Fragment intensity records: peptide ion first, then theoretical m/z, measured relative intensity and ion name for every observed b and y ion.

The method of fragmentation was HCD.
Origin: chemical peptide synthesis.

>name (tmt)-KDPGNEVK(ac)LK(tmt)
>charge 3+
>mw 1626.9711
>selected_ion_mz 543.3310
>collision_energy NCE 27
Peak m/z, Relative, ion
314.1868, 20, b4 2+
330.2363, 240, y3 2+
371.2083, 110, b5 2+
376.2757, 810, y1
379.7705, 130, y4 2+
435.7296, 700, b6 2+
444.2918, 10, y5 2+
473.2921, 560, b2
485.2638, 460, b7 2+
489.3598, 1000, y2
501.3133, 10, y6 2+
570.3165, 500, b8 2+
578.3504, 120, y8 2+
626.8586, 100, b9 2+
627.3663, 210, b4
659.4653, 980, y3
741.4092, 90, b5
758.5338, 200, y4
870.4518, 140, b6
887.5764, 20, y5
969.5203, 120, b7

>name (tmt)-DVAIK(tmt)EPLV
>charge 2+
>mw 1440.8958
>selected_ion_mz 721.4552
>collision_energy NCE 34
Peak m/z, Relative, ion
231.1703, 50, y2
328.2231, 90, y3
345.1971, 350, b1
444.2656, 200, b2
457.2657, 10, y4
493.3260, 250, b5 2+
515.3027, 280, b3
557.8472, 1000, b6 2+
606.3737, 250, b7 2+
628.3867, 190, b4
662.9156, 510, b8 2+
814.5236, 140, y5
927.6076, 60, y6
985.6447, 30, b5
998.6448, 90, y7
1097.7131, 60, y8
1114.6873, 60, b6

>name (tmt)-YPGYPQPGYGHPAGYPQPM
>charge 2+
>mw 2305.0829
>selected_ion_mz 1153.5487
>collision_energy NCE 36
Peak m/z, Relative, ion
150.0583, 50, y1
247.1111, 860, y2
375.1697, 90, y3
393.2336, 1000, b1
472.2224, 240, y4
490.2863, 40, b2
547.3077, 260, b3
609.2740, 30, y11 2+
635.2858, 70, y5
692.3073, 30, y6
710.3711, 830, b4
723.8538, 330, b11 2+
763.3444, 10, y7
772.3802, 70, b12 2+
807.4238, 50, b5
807.8987, 110, b13 2+
836.4095, 170, b14 2+
860.3971, 160, y8
917.9412, 80, b15 2+
935.4824, 540, b6
957.4356, 10, y18 2+
997.4560, 10, y9
1030.4968, 20, b17 2+
1054.4774, 200, y10
1089.5566, 50, b8
1217.5408, 10, y11
1252.6200, 70, b9
1309.6415, 110, b10
1371.6150, 30, y13
1446.7003, 50, b11

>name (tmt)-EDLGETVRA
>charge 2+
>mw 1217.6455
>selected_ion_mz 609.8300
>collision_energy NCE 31
Peak m/z, Relative, ion
246.1561, 60, y2
345.2245, 70, y3
359.2128, 220, b1
446.2722, 390, y4
474.2397, 1000, b2
565.3062, 640, b8 2+
575.3148, 50, y5
587.3238, 190, b3
632.3362, 120, y6
644.3453, 120, b4
745.4203, 650, y7
773.3879, 380, b5
860.4472, 130, y8
874.4355, 220, b6
973.5040, 90, b7

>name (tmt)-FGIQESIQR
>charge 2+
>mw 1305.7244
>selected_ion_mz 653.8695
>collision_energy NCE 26
Peak m/z, Relative, ion
175.1190, 1000, y1
303.1775, 150, y2
377.2386, 600, b1
434.2601, 190, b2
437.2431, 240, y7 2+
503.2936, 1000, y4
547.3442, 440, b3
632.3362, 170, y5
675.4027, 360, b4
760.3948, 340, y6
804.4453, 890, b5
873.4789, 280, y7
891.4774, 510, b6
930.5003, 830, y8
1004.5614, 680, b7
1132.6200, 600, b8

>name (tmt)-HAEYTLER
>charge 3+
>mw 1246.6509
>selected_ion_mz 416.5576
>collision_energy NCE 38
Peak m/z, Relative, ion
175.1190, 390, y1
184.1182, 260, b1 2+
219.6367, 90, b2 2+
284.1581, 150, b3 2+
304.1616, 160, y2
365.6897, 20, b4 2+
367.2291, 1000, b1
417.2456, 280, y3
438.2662, 380, b2
518.2933, 370, y4
567.3088, 310, b3
681.3566, 190, y5
730.3721, 20, b4
810.3992, 40, y6

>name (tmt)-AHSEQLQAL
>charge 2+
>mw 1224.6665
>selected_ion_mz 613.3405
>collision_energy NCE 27
Peak m/z, Relative, ion
132.1019, 30, y1
203.1390, 40, y2
327.6741, 10, b4 2+
331.1976, 70, y3
391.7034, 360, b5 2+
438.2662, 30, b2
444.2816, 20, y4
448.2454, 360, b6 2+
512.2747, 1000, b7 2+
525.2983, 30, b3
547.7932, 650, b8 2+
654.3409, 70, b4
782.3994, 100, b5
895.4835, 170, b6
1023.5421, 30, b7